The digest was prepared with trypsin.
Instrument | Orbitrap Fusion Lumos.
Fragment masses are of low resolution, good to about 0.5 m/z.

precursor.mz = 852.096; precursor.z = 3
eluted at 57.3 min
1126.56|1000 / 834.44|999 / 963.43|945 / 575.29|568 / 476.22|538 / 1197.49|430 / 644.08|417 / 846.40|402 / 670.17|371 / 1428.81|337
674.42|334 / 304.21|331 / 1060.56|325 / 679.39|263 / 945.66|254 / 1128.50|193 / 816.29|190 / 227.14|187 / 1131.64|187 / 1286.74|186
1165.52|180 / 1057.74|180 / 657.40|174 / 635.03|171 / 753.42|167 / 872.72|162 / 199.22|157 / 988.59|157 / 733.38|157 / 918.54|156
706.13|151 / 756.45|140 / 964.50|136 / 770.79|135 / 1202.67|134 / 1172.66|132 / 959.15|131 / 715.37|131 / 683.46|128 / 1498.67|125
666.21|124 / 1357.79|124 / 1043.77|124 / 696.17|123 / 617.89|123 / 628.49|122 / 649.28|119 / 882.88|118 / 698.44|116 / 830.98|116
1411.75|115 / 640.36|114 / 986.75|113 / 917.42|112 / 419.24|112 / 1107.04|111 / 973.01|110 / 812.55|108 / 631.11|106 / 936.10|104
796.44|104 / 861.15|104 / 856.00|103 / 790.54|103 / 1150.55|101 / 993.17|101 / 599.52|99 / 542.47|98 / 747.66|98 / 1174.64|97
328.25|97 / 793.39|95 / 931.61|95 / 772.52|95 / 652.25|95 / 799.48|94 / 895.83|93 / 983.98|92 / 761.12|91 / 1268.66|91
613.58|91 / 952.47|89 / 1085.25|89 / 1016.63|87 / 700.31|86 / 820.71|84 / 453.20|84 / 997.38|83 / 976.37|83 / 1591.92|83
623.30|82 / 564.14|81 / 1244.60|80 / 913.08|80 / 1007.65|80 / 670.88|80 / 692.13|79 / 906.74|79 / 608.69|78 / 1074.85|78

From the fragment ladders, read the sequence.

The precursor ion (m/z 852.096, charge 3+) has a neutral mass of 2553.266 Da.

y ions, from the C-terminus, starting at water plus a proton (19.018):
y2 304.21: +285.19 = a gap (could be E + R, or V + W, in either order)
y3 419.24: +115.03 = D
y4 476.22: +56.98 = G
y5 575.29: +99.07 = V
y6 674.42: +99.13 = V
y7 834.44: +160.02 = C(+57.02)
y8 963.43: +128.99 = E
y9 1126.56: +163.13 = Y
y10 1197.49: +70.93 = A
y11 1268.66: +71.17 = A
y13 1498.67: +230.01 = a gap (could be D + D, or E + T, or M + V, in either order)
Subtracting the last y ion from MH+: 1055.60 = residues left unassigned

b ions read from the N-terminal end; the starting point is a proton (1.007):
b2 227.14: +226.13 = a gap (could be E + P, or L/I + L/I, in either order)
b3 328.25: +101.11 = T
b5 542.47: +214.22 = a gap (could be D + V, or L/I + T, in either order)
b ion 1286.74: +744.27 = residues left unassigned
b ion 1357.79: +71.05 = A
b ion 1428.81: +71.02 = A
b ion 1591.92: +163.11 = Y

From b 542.47, y 1498.67 and the neutral mass: 514.14 = residues left unassigned

Reading, N- to C-terminus: (226.13 Da)T(214.22 Da)(514.14 Da)(230.01 Da)AAYEC[Carbamidomethyl]VVGD(285.19 Da) (unresolved stretches are given as masses).

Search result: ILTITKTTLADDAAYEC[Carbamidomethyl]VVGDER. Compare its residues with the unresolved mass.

226.13 = IL (calculated 226.168)
214.22 = IT (calculated 214.132)
514.14 = KTTLA (calculated 514.311)
230.01 = DD (calculated 230.054)
285.19 = ER (calculated 285.144)
Total: 2553.263 Da calculated, 2553.266 Da from the precursor.

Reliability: confident, 99%
Interpreted peaks:
ion	m/z
a2	199.22
b2	227.14
y2	304.21
b3	328.25
y3	419.24
y4	476.22
b5	542.47
y5	575.29
y10++	599.52
y11++ or b12-H2O++	635.03
b12++	644.08
y6	674.42
b13++	679.39
y12++	692.13
b14++	715.37
b15++	796.44
y7	834.44
p-H2O+++	846.40
b16++	861.15
y8	963.43
y8 iso1	964.50
y19++	1057.74
y9	1126.56
y10	1197.49
y11	1268.66
b12	1286.74
b13	1357.79
b14	1428.81
y13	1498.67
b15	1591.92